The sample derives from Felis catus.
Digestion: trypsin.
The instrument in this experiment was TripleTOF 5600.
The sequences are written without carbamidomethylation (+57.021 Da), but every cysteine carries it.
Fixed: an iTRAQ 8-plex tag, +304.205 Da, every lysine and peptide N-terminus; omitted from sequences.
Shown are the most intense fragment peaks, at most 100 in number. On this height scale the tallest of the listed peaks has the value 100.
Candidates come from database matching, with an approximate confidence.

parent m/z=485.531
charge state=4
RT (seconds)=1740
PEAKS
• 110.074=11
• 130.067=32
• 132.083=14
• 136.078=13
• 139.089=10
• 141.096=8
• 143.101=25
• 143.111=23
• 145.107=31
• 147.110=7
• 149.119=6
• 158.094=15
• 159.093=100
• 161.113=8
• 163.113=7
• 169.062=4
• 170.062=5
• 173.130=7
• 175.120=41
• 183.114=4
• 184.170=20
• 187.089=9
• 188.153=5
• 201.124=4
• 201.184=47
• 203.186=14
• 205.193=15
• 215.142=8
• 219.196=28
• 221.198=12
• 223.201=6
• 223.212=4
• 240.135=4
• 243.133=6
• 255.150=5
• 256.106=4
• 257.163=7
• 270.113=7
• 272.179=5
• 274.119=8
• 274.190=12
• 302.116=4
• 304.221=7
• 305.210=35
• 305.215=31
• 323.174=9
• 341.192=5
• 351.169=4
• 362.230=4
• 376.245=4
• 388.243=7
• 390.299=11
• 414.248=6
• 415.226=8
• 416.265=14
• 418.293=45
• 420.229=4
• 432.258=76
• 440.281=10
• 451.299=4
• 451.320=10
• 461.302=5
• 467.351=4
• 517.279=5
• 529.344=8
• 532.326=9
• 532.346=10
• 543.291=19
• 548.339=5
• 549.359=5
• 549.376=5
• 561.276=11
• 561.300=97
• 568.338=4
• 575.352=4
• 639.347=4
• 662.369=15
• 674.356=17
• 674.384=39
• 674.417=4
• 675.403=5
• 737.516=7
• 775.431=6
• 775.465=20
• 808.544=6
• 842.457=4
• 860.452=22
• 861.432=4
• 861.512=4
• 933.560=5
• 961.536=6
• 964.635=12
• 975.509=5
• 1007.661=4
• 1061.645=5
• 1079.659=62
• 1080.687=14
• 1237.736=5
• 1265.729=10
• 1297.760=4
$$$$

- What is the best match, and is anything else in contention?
  INKDWLEGTVR
Confidence: very likely, 90%

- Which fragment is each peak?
  y1-17 = 158.094; imm(W) = 159.093; TV-28 internal = 173.130; y1 = 175.120; TV-18 internal = 183.114; TV internal = 201.124; LE internal = 243.133; y2-17 = 257.163; DW-28 internal = 274.119; y2 = 274.190; DW internal = 302.116; intact tag = 305.215; a1 = 390.299; y4-18 = 414.248; y4-17 = 415.226; b1 = 418.293; y4 = 432.258; b2 = 532.346; y5-18 = 543.291; KD internal = 548.339; y5 = 561.300; y6 = 674.384; y7-18 = 842.457; y7 = 860.452; b3 = 964.635; y8 = 975.509; b4-18 = 1061.645; b4 = 1079.659; b5 = 1265.729

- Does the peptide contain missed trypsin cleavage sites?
  Number missed: 1, directly after K3.

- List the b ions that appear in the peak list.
  b1, b2, b3, b4 and b5.